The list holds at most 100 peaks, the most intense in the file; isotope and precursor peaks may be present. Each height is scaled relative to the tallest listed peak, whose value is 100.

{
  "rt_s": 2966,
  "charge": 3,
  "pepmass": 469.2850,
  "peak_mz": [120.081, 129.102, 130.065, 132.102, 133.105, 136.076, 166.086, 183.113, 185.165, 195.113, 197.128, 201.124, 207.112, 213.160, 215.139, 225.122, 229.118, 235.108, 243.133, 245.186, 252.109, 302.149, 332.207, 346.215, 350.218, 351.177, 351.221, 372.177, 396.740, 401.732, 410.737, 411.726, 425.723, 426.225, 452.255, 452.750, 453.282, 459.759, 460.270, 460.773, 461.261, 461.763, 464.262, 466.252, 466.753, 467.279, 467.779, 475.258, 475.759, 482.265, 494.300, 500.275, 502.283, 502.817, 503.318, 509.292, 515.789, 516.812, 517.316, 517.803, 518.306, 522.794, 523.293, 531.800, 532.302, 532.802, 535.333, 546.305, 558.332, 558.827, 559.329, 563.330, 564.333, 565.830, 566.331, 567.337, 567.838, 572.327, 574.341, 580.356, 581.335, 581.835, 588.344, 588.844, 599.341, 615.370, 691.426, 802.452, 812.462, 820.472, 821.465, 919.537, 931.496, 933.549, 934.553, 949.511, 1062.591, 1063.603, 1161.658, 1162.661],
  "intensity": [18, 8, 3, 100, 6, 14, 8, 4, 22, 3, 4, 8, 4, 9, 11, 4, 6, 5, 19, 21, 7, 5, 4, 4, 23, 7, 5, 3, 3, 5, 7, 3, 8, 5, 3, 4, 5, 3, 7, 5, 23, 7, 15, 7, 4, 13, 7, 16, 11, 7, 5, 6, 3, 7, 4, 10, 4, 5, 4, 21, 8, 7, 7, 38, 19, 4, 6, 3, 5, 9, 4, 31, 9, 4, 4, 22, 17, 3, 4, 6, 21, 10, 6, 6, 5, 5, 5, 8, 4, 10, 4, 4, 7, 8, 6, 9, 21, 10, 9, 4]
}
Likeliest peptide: LVHNVKELEVLL
Reliability: 99%
PTMs: none
Molecular formula: C65H112N16O18
Calculated monoisotopic mass: 1404.8341 Da
Error: -0.6 ppm
Residues whose order the peaks leave open: L1-V2
Assigned peaks: 132.10 (y1) | 133.11 (y1 M+1) | 185.17 (a2) | 201.12 (int EV-CO) | 213.16 (b2) | 215.14 (int EL-CO) | 225.12 (int EL-H2O) | 229.12 (int EV) | 243.13 (int EL) | 245.19 (y2) | 252.11 (int HN) | 332.21 (b3-H2O) | 346.22 (b6²⁺) | 350.22 (b3) | 351.18 (int VHN) | 351.22 (b3 M+1) | 372.18 (int ELE) | 401.73 (b7-H2O²⁺) | 410.74 (b7²⁺) | 464.26 (b4) | 467.28 (b8²⁺) | 467.78 (b8²⁺ M+1) | 522.79 (b9-H2O²⁺) | 523.29 (b9-H2O²⁺ M+1) | 531.80 (b9²⁺) | 532.30 (b9²⁺ M+1) | 532.80 (b9²⁺ M+2) | 535.33 (a5) | 546.31 (b5-NH3) | 563.33 (b5) | 564.33 (b5 M+1) | 572.33 (b10-H2O²⁺) | 581.34 (b10²⁺) | 581.84 (b10²⁺ M+1) | 588.34 (y10-H2O²⁺) | 588.84 (y10-H2O²⁺ M+1) | 691.43 (b6) | 802.45 (b7-H2O) | 820.47 (b7) | 933.55 (b8) | 934.55 (b8 M+1) | 1062.59 (b9) | 1063.60 (b9 M+1) | 1161.66 (b10) | 1162.66 (b10 M+1)

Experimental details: Organism of origin: Homo sapiens. Recorded for this sample: strain: HEK 293T; extract: chymotrypsin digest. Protease: chymotrypsin. Fragmentation was carried out by HCD, with Q Exactive as the instrument.